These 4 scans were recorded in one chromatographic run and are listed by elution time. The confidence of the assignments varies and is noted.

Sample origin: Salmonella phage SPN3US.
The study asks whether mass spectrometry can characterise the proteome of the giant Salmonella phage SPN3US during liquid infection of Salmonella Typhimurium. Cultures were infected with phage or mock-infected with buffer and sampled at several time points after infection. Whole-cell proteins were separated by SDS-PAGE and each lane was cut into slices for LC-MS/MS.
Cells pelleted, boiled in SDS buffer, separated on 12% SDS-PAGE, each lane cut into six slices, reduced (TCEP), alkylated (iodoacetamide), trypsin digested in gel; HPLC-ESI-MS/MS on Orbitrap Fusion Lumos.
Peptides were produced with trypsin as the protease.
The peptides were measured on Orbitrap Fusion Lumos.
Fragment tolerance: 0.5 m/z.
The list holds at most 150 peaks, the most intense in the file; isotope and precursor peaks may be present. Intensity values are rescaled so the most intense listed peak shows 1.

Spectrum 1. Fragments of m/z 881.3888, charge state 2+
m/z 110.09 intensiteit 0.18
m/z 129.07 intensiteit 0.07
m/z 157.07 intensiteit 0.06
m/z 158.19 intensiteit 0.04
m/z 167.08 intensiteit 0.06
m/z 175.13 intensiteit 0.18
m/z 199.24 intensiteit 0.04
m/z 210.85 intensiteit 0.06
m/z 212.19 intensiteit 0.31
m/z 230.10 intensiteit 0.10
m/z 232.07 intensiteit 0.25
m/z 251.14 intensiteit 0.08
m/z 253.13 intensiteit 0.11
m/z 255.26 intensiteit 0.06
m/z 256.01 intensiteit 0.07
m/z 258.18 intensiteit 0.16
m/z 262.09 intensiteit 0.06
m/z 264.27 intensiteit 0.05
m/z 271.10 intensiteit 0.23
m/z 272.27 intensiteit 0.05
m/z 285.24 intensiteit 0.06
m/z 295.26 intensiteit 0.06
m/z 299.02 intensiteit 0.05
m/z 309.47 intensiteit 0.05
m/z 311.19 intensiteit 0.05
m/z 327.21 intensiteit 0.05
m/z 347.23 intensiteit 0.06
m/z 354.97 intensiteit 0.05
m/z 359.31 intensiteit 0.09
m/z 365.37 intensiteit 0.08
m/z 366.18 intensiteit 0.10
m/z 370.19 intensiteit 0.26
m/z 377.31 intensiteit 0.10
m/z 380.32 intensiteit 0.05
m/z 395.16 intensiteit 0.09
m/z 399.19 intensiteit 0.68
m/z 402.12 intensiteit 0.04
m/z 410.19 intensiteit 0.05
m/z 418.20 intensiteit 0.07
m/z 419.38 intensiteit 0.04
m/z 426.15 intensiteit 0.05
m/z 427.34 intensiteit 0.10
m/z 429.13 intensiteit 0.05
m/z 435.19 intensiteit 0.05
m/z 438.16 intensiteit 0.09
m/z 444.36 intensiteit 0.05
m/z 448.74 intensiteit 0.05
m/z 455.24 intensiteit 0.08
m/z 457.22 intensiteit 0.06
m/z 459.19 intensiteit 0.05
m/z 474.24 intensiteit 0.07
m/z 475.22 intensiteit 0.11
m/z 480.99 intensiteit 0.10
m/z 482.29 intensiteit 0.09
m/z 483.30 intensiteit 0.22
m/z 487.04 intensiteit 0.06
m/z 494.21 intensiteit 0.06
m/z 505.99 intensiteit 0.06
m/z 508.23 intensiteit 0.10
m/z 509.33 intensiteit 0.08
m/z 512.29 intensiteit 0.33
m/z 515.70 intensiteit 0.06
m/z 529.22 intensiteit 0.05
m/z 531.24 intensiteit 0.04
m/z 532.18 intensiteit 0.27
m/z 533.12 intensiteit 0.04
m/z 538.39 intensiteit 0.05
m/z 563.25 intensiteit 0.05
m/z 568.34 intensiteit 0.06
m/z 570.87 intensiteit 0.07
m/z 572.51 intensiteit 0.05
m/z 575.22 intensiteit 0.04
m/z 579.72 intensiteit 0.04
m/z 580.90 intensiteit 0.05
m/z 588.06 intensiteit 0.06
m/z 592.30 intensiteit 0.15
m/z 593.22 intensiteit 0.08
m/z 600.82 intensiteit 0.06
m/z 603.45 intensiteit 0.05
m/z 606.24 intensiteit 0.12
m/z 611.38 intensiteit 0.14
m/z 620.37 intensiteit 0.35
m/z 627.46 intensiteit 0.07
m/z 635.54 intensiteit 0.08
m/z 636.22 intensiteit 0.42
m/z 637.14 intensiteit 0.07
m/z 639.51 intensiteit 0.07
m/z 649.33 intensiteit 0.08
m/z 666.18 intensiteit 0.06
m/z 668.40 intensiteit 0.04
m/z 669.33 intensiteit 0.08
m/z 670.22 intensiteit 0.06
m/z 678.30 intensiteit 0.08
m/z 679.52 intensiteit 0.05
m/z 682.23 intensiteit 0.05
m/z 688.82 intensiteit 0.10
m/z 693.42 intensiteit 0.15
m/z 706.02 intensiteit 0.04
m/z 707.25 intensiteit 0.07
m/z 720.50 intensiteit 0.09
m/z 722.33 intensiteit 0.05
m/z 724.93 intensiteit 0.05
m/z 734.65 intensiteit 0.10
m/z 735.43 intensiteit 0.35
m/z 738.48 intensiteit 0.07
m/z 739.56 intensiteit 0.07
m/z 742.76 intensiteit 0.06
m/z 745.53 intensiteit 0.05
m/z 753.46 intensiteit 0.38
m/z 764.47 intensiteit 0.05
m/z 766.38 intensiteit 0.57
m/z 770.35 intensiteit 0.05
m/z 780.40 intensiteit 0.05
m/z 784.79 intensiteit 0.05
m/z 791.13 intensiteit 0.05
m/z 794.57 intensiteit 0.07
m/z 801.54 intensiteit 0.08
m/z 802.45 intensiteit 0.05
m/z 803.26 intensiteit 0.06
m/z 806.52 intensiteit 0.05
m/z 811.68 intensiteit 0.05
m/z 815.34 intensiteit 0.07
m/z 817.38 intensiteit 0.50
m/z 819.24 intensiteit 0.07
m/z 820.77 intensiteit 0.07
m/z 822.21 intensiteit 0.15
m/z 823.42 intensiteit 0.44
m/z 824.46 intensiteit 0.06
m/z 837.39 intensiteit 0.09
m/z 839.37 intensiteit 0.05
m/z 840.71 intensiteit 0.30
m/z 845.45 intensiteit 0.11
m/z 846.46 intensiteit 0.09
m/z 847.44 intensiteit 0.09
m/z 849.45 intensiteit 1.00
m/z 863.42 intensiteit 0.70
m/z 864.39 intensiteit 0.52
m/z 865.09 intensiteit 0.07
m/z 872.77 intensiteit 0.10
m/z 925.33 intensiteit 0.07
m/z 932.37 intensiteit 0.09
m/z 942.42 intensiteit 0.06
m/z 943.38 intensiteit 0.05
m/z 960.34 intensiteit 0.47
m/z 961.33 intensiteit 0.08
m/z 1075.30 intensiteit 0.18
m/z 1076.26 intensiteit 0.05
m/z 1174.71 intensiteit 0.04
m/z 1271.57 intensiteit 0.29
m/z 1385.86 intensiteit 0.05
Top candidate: GTAM[+15.9949]NPVDH[+57.0215]PHGGGEGR (confidence 0.45) or GTAM[+15.9949]NPVDHPH[+57.0215]GGGEGR (confidence 0.25)
Same sequence; the site is what is uncertain.
What each peak is under the best match: y8 = 766.38 | y9 = 960.34 | y12++ = 636.22 | y12 = 1271.57 | y6 = 532.18 | y2 = 232.07 | Imm-H = 110.09 | y1 = 175.13 | y10 or b10-H2O = 1075.30 | y13++ = 693.42 | y5 = 475.22 | y9++ = 480.99 | b3 = 230.10 | y7 or b7-H2O = 669.33 | y9 isotope = 961.33 | y4 = 418.20 | y9-H2O = 942.42 | y1-H2O = 157.07 | y6 isotope = 533.12

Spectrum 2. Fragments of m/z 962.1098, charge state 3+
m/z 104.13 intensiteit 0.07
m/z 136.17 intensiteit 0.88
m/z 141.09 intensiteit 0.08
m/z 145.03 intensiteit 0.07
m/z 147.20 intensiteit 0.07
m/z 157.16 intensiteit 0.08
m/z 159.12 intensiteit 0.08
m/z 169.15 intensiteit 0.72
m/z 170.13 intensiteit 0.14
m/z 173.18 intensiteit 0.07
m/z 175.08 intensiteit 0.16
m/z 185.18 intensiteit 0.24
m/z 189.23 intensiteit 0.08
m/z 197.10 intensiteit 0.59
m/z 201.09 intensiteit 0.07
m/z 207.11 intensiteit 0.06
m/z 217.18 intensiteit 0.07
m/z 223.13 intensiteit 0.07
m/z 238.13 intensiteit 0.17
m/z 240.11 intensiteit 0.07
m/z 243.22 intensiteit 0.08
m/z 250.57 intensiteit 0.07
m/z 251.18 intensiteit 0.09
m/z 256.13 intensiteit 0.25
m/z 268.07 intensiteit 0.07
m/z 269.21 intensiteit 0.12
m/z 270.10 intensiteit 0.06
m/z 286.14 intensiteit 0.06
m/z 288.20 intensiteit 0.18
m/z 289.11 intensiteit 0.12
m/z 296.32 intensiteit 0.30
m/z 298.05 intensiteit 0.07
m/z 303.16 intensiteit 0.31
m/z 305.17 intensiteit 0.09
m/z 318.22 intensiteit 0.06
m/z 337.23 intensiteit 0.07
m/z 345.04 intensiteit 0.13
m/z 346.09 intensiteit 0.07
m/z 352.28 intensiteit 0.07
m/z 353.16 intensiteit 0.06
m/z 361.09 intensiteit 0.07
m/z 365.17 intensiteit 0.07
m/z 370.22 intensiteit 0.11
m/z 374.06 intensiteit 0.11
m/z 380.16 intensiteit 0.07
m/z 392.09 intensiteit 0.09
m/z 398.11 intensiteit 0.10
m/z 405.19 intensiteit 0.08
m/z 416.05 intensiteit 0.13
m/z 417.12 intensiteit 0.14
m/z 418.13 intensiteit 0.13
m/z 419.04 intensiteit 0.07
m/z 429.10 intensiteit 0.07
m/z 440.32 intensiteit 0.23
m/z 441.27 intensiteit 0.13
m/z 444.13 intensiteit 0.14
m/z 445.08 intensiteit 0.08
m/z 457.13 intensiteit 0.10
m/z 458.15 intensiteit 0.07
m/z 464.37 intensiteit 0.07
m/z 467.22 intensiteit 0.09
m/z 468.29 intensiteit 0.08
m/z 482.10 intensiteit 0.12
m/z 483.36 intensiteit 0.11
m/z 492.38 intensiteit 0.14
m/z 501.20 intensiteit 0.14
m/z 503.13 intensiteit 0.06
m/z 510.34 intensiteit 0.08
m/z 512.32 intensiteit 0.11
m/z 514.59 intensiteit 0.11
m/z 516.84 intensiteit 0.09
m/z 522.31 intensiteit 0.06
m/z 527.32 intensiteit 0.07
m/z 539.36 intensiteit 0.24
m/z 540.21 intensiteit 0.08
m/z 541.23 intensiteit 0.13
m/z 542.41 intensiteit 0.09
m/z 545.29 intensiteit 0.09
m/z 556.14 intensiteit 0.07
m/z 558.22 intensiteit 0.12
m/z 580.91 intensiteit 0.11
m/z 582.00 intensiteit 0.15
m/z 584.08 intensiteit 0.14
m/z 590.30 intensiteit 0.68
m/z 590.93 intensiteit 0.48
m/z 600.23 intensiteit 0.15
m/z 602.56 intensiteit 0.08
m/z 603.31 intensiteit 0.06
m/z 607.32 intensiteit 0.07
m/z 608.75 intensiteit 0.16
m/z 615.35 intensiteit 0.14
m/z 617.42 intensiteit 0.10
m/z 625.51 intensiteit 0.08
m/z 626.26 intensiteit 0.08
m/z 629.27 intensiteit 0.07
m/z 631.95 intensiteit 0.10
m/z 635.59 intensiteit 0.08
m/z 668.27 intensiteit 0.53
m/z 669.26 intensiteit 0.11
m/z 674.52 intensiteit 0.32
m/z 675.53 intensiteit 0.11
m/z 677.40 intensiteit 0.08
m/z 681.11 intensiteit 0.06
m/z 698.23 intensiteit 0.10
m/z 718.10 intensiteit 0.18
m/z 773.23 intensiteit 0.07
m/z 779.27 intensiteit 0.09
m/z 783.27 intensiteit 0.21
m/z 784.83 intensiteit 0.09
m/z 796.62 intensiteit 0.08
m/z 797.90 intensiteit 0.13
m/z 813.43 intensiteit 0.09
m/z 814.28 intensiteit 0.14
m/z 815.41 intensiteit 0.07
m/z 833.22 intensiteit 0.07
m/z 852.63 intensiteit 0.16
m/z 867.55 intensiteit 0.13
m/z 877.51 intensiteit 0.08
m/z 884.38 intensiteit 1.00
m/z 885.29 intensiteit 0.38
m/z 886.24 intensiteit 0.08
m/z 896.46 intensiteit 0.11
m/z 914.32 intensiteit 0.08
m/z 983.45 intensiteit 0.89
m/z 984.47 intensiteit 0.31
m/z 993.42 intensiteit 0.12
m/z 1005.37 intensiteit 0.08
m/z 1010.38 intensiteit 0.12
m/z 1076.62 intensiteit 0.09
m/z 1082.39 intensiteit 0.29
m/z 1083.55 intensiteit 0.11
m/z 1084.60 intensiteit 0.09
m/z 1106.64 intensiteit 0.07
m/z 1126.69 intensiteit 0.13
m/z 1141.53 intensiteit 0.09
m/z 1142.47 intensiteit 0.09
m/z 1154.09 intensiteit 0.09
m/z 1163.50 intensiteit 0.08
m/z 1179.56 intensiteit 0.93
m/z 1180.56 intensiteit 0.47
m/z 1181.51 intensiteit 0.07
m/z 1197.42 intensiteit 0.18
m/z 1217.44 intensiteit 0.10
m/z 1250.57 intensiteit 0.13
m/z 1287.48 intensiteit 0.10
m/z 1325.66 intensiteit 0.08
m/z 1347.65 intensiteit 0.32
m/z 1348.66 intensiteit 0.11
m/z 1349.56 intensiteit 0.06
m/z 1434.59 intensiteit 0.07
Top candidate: VGN[+0.9840]GDTGPNTGGMGAYSPAPVVTDEVHQR (confidence 0.95)
Backbone bonds with an ion: 19 of 28
What each peak is: y7 = 884.38 | y10 = 1179.56 | y8 = 983.45 | Imm-Y = 136.17 | y10++ = 590.30 | y5 = 668.27 | y10 isotope = 1180.56 | y7 isotope = 885.29 | y12++ = 674.52 | y12 = 1347.65 | y2 = 303.16 | y8 isotope = 984.47 | y9 = 1082.39 | y4 = 539.36 | y3 = 440.32 | y6 = 783.27 | y1 = 175.08 | b14++ = 608.75 | b5 = 444.13 | y8++ = 492.38 | y11 = 1250.57 | b12-H2O = 1010.38 | y12 isotope = 1348.66 | y9 isotope = 1083.55 | y5 isotope = 669.26 | b15 = 1287.48 | b9 = 813.43 | y22++ or b13-NH3 = 1142.47 | b6 = 545.29 | b2 or y1-H2O = 157.16 | b10 = 914.32 | y4 isotope = 540.21 | y13 = 1434.59 | Imm-M = 104.13 | y2-NH3 = 286.14 | y4-NH3 = 522.31

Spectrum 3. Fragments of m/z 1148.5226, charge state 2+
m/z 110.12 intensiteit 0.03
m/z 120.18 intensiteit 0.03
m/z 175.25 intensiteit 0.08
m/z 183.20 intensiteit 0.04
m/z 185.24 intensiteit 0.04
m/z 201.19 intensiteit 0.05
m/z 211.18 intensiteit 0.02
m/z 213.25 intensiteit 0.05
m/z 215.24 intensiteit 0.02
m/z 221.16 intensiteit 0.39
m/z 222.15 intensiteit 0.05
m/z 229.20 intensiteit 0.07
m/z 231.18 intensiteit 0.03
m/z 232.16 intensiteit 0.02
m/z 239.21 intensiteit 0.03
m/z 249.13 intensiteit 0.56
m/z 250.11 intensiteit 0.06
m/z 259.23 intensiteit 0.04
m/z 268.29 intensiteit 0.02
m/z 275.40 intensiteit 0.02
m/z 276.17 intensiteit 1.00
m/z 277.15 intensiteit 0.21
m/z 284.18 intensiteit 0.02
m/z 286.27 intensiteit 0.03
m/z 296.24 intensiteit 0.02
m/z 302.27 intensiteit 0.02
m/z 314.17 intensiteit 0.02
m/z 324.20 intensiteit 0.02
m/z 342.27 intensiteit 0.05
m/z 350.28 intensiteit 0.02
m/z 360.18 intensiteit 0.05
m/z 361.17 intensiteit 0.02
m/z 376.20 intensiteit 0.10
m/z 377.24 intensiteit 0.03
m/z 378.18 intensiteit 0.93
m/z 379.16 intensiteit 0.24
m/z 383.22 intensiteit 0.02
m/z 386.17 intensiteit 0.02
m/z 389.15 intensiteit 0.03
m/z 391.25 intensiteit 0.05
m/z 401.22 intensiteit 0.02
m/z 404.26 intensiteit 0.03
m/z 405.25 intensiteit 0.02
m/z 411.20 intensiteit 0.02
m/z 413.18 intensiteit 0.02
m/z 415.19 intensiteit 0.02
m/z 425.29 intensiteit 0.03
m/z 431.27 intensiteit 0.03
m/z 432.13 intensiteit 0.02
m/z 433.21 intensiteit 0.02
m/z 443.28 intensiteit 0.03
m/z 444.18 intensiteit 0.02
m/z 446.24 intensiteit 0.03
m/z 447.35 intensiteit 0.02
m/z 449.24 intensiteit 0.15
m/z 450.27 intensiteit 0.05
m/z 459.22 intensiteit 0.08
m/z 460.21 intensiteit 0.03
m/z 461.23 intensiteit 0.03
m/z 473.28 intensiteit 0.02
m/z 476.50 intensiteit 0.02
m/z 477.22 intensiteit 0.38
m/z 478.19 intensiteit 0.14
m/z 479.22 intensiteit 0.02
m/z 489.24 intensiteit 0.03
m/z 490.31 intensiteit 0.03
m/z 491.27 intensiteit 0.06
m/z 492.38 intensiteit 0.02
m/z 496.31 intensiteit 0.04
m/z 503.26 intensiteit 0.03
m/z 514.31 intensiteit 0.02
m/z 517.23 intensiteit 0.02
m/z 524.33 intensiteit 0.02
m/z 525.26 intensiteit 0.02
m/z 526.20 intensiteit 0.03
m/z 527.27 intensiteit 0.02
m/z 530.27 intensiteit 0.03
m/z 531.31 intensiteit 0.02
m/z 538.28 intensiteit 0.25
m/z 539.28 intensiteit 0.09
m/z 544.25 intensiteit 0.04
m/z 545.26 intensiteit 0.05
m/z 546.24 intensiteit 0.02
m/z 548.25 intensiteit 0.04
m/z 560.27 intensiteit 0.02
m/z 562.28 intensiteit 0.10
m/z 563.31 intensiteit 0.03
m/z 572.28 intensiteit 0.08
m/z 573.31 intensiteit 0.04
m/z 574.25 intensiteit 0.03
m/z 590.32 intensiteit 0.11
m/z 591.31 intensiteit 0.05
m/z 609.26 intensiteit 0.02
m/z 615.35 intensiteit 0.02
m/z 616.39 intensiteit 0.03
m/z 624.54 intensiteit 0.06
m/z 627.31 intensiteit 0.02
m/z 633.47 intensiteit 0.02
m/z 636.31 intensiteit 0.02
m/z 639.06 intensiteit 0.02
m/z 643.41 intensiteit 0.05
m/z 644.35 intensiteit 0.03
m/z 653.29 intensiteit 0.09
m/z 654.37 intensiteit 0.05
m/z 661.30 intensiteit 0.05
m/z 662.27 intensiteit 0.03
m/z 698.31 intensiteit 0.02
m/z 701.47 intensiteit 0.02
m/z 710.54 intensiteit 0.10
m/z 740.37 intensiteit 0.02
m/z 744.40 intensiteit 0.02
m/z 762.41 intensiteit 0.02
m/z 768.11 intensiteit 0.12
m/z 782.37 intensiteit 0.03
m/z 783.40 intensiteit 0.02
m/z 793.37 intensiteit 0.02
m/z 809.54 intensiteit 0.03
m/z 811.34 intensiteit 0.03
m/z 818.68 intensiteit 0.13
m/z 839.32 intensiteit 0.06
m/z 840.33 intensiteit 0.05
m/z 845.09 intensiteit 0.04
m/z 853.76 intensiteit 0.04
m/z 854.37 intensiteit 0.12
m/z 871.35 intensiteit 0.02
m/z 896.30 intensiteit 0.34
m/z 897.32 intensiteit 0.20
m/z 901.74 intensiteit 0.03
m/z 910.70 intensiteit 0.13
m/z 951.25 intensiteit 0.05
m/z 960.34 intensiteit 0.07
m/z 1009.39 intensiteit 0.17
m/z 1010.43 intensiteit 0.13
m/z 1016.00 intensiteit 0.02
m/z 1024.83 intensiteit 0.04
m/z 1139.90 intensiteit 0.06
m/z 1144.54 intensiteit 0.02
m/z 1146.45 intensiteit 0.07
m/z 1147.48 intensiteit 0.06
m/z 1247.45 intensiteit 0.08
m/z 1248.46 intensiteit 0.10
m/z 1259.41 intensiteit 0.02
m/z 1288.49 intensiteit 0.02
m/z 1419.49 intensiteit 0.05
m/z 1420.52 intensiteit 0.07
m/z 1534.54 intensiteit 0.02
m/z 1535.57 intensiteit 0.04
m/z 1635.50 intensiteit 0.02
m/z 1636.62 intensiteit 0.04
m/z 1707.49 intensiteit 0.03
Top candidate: TFEVLATN[+0.9840]GDTHLGGEDFDTR (confidence 0.80)
What each peak is: y2 = 276.17 | b3 = 378.18 | b2 = 249.13 | a2 = 221.16 | b4 = 477.22 | y8 = 896.30 | y4 = 538.28 | b3 isotope = 379.16 | y8 isotope = 897.32 | y9 = 1009.39 | a4 = 449.24 | b4 isotope = 478.19 | y15++ = 818.68 | y9 isotope = 1010.43 | y17++ = 910.70 | y14++ = 768.11 | b5 = 590.32 | y13++ = 710.54 | a5 = 562.28 | y5 = 653.29 | y4 isotope = 539.28 | b4-H2O = 459.22 | y11 = 1247.45 | y1 = 175.25 | b5-H2O = 572.28 | y10 = 1146.45 | y7 = 839.32 | y10 isotope = 1147.48 | b6 = 661.30 | b6-H2O = 643.41 | b3-H2O = 360.18 | y3 = 391.25 | b5 isotope = 591.31 | y5 isotope = 654.37 | y2-NH3 = 259.23 | Imm-F = 120.18 | b2-H2O = 231.18 | y6 = 782.37 | b4-H2O isotope = 460.21 | Imm-H = 110.12 | y5-NH3 = 636.31 | b7 = 762.41 | b3-H2O isotope = 361.17 | b7-H2O = 744.40

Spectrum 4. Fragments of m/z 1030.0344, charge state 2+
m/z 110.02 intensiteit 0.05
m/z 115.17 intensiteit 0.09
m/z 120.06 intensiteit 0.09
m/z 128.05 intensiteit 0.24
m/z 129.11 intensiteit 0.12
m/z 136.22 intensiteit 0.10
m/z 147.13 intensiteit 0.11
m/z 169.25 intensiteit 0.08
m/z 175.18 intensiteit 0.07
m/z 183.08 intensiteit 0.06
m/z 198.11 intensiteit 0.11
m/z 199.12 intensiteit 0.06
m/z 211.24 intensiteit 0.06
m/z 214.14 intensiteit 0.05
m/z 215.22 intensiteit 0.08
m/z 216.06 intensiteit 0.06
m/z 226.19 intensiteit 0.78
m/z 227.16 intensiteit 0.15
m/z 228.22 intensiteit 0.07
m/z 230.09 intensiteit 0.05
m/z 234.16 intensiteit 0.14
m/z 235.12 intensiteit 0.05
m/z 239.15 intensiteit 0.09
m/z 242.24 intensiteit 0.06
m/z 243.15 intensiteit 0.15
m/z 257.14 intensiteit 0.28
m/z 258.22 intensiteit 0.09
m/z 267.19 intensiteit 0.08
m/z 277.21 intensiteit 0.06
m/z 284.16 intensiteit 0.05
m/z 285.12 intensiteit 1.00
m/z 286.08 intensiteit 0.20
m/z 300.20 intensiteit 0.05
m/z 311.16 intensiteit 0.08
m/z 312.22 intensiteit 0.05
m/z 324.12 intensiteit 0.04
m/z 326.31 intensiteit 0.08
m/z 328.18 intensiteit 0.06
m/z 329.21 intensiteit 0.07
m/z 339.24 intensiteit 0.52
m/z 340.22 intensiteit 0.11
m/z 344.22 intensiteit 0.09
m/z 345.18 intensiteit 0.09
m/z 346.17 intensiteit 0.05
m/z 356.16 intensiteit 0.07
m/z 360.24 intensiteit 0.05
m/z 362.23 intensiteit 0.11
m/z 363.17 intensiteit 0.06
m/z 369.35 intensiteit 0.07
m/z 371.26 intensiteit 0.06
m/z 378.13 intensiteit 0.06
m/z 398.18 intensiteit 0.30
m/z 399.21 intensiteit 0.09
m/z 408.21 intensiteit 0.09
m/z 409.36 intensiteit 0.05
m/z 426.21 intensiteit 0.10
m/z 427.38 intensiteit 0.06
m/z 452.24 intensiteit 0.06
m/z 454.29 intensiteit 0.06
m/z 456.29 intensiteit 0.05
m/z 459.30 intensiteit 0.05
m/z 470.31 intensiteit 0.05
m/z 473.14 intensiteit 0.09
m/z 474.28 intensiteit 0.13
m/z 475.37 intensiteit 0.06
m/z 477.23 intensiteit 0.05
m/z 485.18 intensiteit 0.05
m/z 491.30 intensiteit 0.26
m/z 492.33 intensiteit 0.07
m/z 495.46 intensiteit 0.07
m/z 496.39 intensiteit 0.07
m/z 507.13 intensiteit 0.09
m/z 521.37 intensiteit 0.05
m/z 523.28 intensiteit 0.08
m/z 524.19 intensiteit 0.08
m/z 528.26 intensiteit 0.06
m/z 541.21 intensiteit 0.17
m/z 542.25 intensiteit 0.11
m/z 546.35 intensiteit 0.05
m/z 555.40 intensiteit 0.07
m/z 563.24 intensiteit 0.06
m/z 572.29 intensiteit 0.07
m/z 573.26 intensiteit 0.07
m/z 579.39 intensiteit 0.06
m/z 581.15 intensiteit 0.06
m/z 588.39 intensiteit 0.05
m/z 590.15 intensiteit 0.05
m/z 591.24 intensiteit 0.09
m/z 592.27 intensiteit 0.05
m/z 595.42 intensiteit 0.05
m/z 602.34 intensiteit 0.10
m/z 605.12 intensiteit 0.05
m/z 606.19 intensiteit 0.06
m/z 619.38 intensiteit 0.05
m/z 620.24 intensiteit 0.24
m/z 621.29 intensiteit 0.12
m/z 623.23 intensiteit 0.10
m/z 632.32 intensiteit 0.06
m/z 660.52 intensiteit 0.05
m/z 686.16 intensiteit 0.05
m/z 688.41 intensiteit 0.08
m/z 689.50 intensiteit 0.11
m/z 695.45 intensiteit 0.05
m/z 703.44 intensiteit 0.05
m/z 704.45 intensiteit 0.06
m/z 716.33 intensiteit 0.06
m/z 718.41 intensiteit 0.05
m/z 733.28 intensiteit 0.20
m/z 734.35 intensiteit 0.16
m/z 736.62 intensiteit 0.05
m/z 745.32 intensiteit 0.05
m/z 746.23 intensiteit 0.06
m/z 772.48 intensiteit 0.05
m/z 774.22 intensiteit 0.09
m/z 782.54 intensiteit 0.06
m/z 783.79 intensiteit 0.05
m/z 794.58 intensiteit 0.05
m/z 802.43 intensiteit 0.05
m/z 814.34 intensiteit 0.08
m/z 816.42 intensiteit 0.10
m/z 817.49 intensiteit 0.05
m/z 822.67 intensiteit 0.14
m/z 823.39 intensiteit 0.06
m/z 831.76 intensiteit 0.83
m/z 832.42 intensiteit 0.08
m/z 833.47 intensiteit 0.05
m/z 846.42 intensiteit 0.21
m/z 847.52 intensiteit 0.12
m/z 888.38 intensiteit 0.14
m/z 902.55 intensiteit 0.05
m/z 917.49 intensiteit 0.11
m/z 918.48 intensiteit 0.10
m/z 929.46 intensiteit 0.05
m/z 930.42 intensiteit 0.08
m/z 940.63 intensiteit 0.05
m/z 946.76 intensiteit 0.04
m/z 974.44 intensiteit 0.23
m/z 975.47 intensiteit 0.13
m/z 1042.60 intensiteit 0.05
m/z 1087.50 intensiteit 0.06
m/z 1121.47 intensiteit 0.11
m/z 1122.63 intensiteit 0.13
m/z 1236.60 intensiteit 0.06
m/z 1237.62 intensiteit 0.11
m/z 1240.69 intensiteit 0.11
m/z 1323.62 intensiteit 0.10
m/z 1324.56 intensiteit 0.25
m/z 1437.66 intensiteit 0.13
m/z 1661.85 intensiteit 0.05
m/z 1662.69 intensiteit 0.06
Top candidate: [+42.0106]-LELPQLSDFGALLEEQSK (confidence 0.85)
Backbone bonds with an ion: 15 of 17
What each peak is: b2 = 285.12 | y15++ = 831.76 | b3 = 398.18 | a2 = 257.14 | y4 = 491.30 | y5 = 620.24 | a1 = 128.05 | y9 = 974.44 | y7 = 846.42 | y6 = 733.28 | y2 = 234.16 | y16++ = 888.38 | y9 isotope = 975.47 | y4-NH3 = 474.28 | y5 isotope = 621.29 | y7 isotope = 847.52 | y3 = 362.23 | y10 = 1121.47 | y8 = 917.49 | y1 = 147.13 | b5 = 623.23 | y12 = 1323.62 | y4-H2O = 473.14 | y3-H2O = 344.22 | Imm-F = 120.06 | b3 isotope = 399.21 | b2-H2O = 267.19 | y4 isotope = 492.33 | b5-NH3 = 606.19 | b7 = 823.39 | y6-NH3 = 716.33 | y15 isotope = 1662.69 | y11 = 1236.60 | b4-H2O = 477.23 | y15 = 1661.85 | b6-H2O = 718.41